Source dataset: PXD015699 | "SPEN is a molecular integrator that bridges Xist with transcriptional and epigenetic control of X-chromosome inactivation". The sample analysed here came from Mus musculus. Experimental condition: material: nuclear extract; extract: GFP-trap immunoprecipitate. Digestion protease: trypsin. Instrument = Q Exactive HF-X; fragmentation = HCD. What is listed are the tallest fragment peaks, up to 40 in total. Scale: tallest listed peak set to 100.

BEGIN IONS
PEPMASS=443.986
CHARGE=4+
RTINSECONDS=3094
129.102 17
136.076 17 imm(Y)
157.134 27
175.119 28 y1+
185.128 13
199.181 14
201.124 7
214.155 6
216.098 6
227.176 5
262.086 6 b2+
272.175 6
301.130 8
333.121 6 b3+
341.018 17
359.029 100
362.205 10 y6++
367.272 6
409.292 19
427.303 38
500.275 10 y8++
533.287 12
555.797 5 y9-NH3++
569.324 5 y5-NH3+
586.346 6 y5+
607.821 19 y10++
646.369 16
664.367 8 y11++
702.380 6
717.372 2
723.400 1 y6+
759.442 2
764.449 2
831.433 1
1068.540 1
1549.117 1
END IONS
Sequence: NM[Oxidation]ALLSQLYHSPARR - almost certain
Mods: oxidation on M2 | Formula: C76H125N25O22S | Matched intensity: 27% | Bonds covered: 8 of 14 | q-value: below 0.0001 | Protein: ELAV-like protein 1 (Elavl1, P70372) | Protein's organism: Mus musculus | Residues whose order the peaks leave open: N1-M2, S6-Q7, L8-Y9, S11-R14